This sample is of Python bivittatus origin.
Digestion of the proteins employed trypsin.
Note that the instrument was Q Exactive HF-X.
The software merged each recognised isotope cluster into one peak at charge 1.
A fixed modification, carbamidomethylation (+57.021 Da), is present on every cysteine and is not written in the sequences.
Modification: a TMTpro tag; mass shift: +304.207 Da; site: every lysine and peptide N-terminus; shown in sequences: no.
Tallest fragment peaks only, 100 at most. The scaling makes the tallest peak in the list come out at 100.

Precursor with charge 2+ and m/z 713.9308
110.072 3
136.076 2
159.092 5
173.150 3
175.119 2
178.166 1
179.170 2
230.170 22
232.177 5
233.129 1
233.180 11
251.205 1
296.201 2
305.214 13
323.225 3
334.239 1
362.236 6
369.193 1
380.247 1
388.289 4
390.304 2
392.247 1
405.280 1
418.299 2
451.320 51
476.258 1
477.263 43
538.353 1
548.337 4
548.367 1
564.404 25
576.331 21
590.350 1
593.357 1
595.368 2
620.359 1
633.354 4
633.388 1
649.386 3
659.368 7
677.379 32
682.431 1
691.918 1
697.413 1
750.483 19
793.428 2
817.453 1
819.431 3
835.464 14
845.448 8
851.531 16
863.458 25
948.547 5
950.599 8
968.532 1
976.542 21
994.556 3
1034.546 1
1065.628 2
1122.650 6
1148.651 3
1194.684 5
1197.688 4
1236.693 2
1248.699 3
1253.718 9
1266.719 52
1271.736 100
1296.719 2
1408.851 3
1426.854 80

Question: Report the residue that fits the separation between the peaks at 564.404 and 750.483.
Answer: The peaks are 186.079 apart, matching tryptophan (W) with residue mass 186.079.

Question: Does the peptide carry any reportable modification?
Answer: No, nothing to report.

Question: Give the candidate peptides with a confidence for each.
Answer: GDVTWLK 99%

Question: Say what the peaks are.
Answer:
* 451.320 = y1
* 564.404 = y2
* 750.483 = y3
* 851.531 = y4
* 950.599 = y5
* 1065.628 = y6
* 362.236 = b1
* 477.263 = b2
* 576.331 = b3
* 677.379 = b4
* 863.458 = b5
* 976.542 = b6
* 659.368 = b4-H2O
* 845.448 = b5-H2O
* 334.239 = a1
* 548.337 = a3
* 649.386 = a4
* 835.464 = a5
* 948.547 = a6
* 1426.854 = precursor
* 159.092 = immonium W
* 305.214 = intact tag